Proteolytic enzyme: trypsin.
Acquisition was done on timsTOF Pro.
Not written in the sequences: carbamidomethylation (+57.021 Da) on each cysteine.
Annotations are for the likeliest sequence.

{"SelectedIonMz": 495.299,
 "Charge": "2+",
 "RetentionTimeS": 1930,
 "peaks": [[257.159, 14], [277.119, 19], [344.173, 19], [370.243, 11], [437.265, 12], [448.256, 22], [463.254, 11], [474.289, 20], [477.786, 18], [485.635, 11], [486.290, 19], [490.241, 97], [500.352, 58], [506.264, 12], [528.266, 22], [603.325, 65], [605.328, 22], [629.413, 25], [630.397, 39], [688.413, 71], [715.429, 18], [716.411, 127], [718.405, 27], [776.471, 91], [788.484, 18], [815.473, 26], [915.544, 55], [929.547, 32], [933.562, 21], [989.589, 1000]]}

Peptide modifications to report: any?
No reportable modification.

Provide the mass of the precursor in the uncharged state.
Result 988.583 Da; calc: (m/z − 1.00728) × 2.

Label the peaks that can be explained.
257.16 y(2)-NH3, 344.17 b(3)-NH3, 370.24 y(3)-NH3, 486.29 p-H2O++, 490.24 b(4), 500.35 y(4), 603.33 b(5), 688.41 a(6), 716.41 b(6), 776.47 y(6), 815.47 b(7), 915.54 y(7)-NH3, 989.59 p

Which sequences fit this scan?
GRFELLVR, 99%

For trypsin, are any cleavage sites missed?
1; cleavage was missed after R2.

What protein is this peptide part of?
E1-E2 cation pump ATPase fixI (fixI, A0A0H3C6P0), residues 23 to 30.

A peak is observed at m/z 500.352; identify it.
It is y(4) at m/z 500.352: the last 4 residues (LLVR), charge 1+.